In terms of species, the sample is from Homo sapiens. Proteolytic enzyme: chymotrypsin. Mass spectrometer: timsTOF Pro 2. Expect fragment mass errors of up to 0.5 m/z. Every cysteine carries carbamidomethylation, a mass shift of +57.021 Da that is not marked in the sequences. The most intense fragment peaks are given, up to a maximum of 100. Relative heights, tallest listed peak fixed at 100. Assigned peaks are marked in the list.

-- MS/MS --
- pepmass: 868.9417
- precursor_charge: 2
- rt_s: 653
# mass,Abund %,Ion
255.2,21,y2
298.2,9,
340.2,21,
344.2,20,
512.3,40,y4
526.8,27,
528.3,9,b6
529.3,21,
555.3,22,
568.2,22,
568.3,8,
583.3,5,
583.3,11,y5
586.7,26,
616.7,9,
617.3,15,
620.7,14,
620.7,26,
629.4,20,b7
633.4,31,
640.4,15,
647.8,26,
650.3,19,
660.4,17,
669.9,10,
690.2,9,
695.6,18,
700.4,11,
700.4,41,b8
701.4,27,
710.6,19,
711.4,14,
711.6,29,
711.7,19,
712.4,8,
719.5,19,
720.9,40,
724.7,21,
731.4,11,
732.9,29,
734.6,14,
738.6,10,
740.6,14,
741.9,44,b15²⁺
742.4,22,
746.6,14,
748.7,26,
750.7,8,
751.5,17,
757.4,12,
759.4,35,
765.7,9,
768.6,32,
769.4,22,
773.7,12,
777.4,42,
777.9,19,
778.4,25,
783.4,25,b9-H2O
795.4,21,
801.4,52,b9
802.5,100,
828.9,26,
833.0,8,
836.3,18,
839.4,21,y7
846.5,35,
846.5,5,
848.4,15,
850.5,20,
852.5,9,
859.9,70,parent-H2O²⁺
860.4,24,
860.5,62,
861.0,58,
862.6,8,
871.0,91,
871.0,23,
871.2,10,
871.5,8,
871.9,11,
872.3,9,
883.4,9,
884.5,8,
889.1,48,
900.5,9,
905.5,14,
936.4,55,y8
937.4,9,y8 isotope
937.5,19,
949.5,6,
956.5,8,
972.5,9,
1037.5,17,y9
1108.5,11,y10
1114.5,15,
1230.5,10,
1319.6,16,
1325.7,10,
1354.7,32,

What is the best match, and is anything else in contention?
AIGTGKTATPQQAQEVH, probability 0.90

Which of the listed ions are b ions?
b6, b7, b8, b9 and b15.

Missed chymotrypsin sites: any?
There are none.

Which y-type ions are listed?
y2, y4, y5, y7, y8, y9 and y10.